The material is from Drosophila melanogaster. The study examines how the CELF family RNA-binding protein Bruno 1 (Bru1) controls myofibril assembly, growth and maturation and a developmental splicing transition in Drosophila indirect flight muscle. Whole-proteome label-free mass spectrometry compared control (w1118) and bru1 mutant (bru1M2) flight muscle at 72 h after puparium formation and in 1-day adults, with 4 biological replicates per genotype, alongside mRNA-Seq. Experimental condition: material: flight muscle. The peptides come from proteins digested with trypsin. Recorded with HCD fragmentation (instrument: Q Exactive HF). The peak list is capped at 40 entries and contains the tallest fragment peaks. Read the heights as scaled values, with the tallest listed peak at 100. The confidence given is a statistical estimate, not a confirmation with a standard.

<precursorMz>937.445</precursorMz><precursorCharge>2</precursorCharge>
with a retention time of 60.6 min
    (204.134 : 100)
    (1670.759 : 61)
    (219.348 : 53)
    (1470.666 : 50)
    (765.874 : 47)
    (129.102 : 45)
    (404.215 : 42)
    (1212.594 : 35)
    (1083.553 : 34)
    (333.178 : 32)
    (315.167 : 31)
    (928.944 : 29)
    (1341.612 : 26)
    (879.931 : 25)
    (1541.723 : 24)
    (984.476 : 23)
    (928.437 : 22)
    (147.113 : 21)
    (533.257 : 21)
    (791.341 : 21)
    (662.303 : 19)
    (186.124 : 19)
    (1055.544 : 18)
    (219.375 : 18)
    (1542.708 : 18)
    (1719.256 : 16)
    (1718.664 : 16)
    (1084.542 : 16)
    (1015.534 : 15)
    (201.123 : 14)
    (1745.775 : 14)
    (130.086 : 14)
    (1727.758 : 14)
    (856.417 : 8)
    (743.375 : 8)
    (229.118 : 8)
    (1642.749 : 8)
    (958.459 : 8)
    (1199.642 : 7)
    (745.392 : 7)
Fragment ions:
147.11	y_1
204.13	y_2
333.18	y_3
404.22	y_4
533.26	y_5
662.30	y_6
791.34	y_7
765.87	y_13²⁺
879.93	y_15²⁺
229.12	b_2
856.42	b_7
984.48	b_8
1083.55	b_9
1212.59	b_10
1341.61	b_11
1470.67	b_12
1541.72	b_13
1670.76	b_14
1727.76	b_15
129.10	y_1-H2O
130.09	y_1-NH3
186.12	y_2-H2O
315.17	y_3-H2O
201.12	a_2
1055.54	a_9
1642.75	a_14
928.44	parent-H2O²⁺
928.94	parent-NH3²⁺
Leading candidate: DLDNLREQVEEEAEGK [very high, 99%]
Modifications: none
Elemental formula: C76H124N22O33
Theoretical neutral mass: 1872.8701 Da
Backbone bonds with an ion: 12 of 15
Stretches of unproven order: N4-E7